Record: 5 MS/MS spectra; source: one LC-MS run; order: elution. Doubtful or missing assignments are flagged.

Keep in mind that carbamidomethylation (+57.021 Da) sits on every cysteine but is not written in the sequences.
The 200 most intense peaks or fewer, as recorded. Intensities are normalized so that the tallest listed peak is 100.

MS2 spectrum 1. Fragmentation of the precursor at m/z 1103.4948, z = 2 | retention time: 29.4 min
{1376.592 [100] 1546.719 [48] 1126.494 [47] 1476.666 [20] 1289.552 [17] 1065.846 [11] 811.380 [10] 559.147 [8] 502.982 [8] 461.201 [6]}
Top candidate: AAQSSSQAVSYGSGNSDTDVFK [low]
Assignments:
- 811.380: y7
- 1126.494: y11
- 1289.552: y12
- 1376.592: y13

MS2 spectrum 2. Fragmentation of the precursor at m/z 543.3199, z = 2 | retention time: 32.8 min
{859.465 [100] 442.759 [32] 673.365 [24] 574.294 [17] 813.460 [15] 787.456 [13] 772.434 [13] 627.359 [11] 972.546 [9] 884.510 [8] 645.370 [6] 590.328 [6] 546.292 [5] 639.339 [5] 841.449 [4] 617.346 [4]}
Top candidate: LLSVVS(+27.99)GLNR [fairly high]
Assignments:
- 574.294: y5
- 673.365: y6
- 772.434: y7
- 859.465: y8
- 972.546: y9
- 841.449: y8-18

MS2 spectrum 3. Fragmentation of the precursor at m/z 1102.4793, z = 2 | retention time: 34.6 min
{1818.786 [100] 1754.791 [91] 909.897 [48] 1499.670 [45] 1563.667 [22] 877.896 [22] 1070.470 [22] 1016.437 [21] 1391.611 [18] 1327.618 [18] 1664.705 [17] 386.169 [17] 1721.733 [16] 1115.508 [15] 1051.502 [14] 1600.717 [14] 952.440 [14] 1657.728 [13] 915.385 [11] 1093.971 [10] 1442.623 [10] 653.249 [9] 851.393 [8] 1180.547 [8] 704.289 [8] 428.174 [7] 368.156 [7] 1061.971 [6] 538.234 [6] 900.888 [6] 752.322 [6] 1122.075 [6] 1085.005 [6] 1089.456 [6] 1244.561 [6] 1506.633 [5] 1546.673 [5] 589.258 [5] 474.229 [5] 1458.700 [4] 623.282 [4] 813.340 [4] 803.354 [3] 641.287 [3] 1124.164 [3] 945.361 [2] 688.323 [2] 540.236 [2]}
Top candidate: PSSNPGTGDFEVTYVDDTM(+15.99)R [high]
Assignments:
- 538.234: y4
- 653.249: y5
- 752.322: y6
- 915.385: y7
- 1016.437: y8
- 1115.508: y9
- 1244.561: y10
- 1391.611: y11
- 1506.633: y12
- 1563.667: y13
- 1664.705: y14
- 1721.733: y15
- 1818.786: y16
- 909.897: y16(2+)
- 386.169: b4
- 540.236: b6
- 641.287: b7
- 813.340: b9
- 1089.456: b11
- 474.229: y4-64
- 589.258: y5-64
- 688.323: y6-64
- 851.393: y7-64
- 952.440: y8-64
- 1051.502: y9-64
- 1180.547: y10-64
- 1327.618: y11-64
- 1499.670: y13-64
- 1600.717: y14-64
- 1657.728: y15-64
- 1754.791: y16-64
- 877.896: y16-64(2+)
- 900.888: y16-18(2+)
- 368.156: b4-18
- 623.282: b7-18
- 1070.470: precursor-64(2+)
- 1093.971: precursor-17(2+)
- 428.174: int PGTGD

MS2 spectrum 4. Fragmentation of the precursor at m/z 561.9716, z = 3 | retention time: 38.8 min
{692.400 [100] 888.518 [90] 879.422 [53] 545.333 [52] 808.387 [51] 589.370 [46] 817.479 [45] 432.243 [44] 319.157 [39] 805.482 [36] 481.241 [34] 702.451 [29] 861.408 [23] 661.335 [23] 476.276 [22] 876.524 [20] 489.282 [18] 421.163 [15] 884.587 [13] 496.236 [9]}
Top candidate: NPTPAPTEALFLLN(+0.98)GK [fairly high]
Assignments:
- 319.157: y3
- 432.243: y4
- 545.333: y5
- 692.400: y6
- 805.482: y7
- 876.524: y8
- 481.241: b5
- 808.387: b8
- 879.422: b9
- 661.335: b7-18
- 861.408: b9-18

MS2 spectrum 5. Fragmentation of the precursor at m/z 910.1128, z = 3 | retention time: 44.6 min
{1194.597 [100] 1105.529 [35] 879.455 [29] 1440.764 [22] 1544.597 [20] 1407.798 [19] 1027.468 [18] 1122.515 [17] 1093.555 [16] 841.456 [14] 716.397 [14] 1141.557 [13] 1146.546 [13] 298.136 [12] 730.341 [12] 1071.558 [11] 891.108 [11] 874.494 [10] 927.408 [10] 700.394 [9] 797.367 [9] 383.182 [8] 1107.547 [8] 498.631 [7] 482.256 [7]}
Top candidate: ETLGVDDPAEIM(+15.99)FVTDVYQEAVAAK at M+1 [fairly high]
Assignments:
- 716.397: y7
- 879.455: y8
- 1093.555: y10
- 1194.597: y11
- 1440.764: y13
- 730.341: b7
- 1027.468: b10
- 1105.529: y20-18(2+)
- 482.256: b5-18
- 1122.515: b11-18

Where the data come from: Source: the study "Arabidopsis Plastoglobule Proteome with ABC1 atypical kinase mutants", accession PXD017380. Source species: Arabidopsis thaliana. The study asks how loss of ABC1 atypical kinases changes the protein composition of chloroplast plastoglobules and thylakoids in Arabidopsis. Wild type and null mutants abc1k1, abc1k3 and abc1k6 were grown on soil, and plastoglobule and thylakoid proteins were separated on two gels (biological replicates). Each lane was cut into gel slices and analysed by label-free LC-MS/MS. Experimental condition: strain: Col-0; time: 2.5 weeks growth; medium: soil, 16 hour photoperiod. Protein digestion was performed with trypsin. What were the spectra measured on? Q Exactive.